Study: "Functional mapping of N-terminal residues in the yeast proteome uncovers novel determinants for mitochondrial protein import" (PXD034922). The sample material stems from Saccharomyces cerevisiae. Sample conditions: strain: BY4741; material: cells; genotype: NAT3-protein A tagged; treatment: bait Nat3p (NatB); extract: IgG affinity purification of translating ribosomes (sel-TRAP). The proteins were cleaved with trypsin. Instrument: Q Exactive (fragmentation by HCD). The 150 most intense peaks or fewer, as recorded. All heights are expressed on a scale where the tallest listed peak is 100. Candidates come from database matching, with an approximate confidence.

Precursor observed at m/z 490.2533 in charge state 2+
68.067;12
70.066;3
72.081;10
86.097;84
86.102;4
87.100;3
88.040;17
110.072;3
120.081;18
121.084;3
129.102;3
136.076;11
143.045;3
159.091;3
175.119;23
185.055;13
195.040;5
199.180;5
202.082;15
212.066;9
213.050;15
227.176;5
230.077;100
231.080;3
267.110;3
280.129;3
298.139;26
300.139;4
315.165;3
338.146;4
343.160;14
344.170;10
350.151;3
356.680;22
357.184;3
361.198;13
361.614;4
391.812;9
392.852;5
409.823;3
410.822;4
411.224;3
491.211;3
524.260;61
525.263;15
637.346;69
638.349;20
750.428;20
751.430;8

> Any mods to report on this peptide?
No, there is none to report.

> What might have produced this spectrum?
DNILYWR
Posterior probability: 99%
Next best: nothing close

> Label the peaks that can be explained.
230.077 = b2, 86.097 = Imm-L/I, 637.346 = y4, 524.260 = y3, 175.119 = y1, 638.349 = y4 isotope, 750.428 = y5, 88.040 = a1, 213.050 = b2-17, 525.263 = y3 isotope, 202.082 = a2, 343.160 = b3, 361.198 = y2, 136.076 = Imm-Y, 344.170 = y2-17, 212.066 = b2-18, 751.430 = y5 isotope, 227.176 = internal-IL, 199.180 = internal-IL-28, 159.091 = Imm-W, 315.165 = a3, 350.151 = internal-YW, 87.100 = Imm-L/I isotope, 231.080 = b2 isotope